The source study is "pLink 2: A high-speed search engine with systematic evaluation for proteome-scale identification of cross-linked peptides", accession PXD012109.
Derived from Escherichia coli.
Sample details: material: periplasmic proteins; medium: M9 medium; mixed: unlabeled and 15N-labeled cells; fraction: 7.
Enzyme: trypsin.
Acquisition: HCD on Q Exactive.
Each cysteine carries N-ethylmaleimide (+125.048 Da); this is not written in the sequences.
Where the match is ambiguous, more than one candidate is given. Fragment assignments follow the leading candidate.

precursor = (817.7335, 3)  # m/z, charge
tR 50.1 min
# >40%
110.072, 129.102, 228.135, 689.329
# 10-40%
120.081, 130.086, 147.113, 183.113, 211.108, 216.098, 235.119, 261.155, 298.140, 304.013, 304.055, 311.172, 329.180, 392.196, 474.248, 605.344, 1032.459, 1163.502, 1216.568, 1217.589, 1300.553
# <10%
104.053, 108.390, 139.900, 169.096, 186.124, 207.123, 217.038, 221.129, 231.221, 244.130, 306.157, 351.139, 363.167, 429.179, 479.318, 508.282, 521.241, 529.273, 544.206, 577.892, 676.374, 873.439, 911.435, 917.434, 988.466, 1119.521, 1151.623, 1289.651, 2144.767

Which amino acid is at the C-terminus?
Lysine (K).

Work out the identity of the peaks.
147.113: y1, 261.155: y2, 392.196: y3, 521.241: y4, 689.329: y6, 917.434: y8, 1032.459: y9, 1163.502: y10, 1300.553: y11, 988.466: y18 2+, 228.135: b2, 329.180: b3, 1151.623: b11, 129.102: y1-H2O, 130.086: y1-NH3, 244.130: y2-NH3, 211.108: b2-NH3, 311.172: b3-H2O, 529.273: b5-H2O, 169.096: int. AP, 207.123: int. PH-CO, 216.098: int. NT, 235.119: int. PH, 298.140: int. PAE, 306.157: int. APH, 363.167: int. NTF, 429.179: int. PAEM, 605.344: int. PHASVI, 104.053: immonium M, 110.072: immonium H, 120.081: immonium F

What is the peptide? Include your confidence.
LNTFAPHASVIHMDIDPAEMNK (secure)

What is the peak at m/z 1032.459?
m/z: 1032.459 | Ion: y9 | Description: the last 9 residues (DIDPAEMNK), charge 1+